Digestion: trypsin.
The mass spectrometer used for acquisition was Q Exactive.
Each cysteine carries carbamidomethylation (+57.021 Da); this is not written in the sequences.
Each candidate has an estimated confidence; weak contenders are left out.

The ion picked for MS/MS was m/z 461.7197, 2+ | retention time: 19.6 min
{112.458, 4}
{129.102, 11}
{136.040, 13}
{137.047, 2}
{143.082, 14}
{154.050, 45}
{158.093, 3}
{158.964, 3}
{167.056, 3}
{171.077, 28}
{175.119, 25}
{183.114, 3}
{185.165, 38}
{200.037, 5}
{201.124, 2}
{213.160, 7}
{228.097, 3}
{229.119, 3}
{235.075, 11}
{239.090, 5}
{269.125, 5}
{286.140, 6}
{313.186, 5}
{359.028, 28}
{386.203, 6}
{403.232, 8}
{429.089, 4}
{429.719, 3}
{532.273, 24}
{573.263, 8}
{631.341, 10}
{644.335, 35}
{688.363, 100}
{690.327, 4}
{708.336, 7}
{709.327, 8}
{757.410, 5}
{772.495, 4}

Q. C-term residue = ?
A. Arginine, R.

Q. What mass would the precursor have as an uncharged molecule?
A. Using (m/z − 1.00728) × 2, the mass is 921.425 Da.

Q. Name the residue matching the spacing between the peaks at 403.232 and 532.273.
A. The interval measures 129.041 and matches glutamate (E), residue mass 129.043.

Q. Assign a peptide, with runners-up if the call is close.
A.
#1 SM[+15.9949]GVEVER | very high, 99%

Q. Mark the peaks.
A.
* 158.09 = y1-NH3
* 171.08 = b2-CH4SO
* 175.12 = y1
* 228.10 = b3-CH4SO
* 235.08 = b2
* 286.14 = int(GVE)
* 386.20 = y3-NH3
* 403.23 = y3
* 429.72 = parent-CH4SO++
* 532.27 = y4
* 631.34 = y5
* 688.36 = y6

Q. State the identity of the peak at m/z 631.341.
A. You are looking at y5 at m/z 631.341, which corresponds to the last 5 residues (VEVER), charge 1+.

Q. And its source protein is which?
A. Large ribosomal subunit protein uL11 (rplK, A0A0B7GUF1, Treponema phagedenis), residues 136 to 143 (not unique: other genes encoding it, 2).